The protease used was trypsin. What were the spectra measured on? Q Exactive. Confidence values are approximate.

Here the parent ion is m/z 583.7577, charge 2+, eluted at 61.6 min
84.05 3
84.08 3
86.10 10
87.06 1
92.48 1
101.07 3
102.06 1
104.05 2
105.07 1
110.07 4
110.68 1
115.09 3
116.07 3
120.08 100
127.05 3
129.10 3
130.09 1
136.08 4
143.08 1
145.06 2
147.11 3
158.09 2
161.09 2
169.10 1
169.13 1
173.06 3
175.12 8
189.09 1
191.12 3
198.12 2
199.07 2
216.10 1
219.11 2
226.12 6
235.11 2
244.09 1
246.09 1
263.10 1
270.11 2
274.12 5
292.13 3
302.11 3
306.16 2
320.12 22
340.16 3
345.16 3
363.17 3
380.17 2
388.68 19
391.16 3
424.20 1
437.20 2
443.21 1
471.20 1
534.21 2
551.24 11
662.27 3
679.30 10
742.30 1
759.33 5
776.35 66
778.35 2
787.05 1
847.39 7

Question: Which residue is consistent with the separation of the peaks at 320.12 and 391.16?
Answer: The gap comes to 71.04. The residue that fits is alanine (A), residue mass 71.04.

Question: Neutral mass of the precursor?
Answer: 1165.501 Da, calculated as (m/z − 1.00728) × 2.

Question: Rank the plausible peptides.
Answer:
- GDFAPQNMMR: confident, 99%

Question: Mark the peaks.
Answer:
- 84.05: imm. Q-NH3
- 87.06: imm. N
- 101.07: imm. Q
- 104.05: imm. M
- 120.08: imm. F
- 145.06: a2
- 158.09: y1-NH3
- 169.10: internal-AP
- 173.06: b2
- 175.12: y1
- 191.12: internal-FA-CO
- 198.12: internal-PQ-CO
- 219.11: internal-FA
- 226.12: internal-PQ
- 235.11: internal-DF-CO
- 246.09: internal-NM
- 263.10: internal-DF
- 292.13: a3
- 302.11: b3-H2O
- 306.16: y2
- 320.12: b3
- 340.16: internal-PQN
- 363.17: a4
- 380.17: y6-NH3²⁺
- 388.68: y6²⁺
- 391.16: b4
- 424.20: y7²⁺
- 437.20: y3
- 471.20: internal-PQNM
- 534.21: y4-NH3
- 551.24: y4
- 662.27: y5-NH3
- 679.30: y5
- 759.33: y6-NH3
- 776.35: y6
- 847.39: y7

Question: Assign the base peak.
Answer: m/z 120.08, ion imm. F, the immonium ion of phenylalanine.

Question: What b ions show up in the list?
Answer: b2, b3 and b4.

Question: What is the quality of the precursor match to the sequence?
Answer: Calc. m/z 583.7577, error 0.0 ppm.

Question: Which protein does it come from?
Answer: Collagen alpha-1(XII) chain (COL12A1, A0A8C4ID54), residues 3351 to 3360.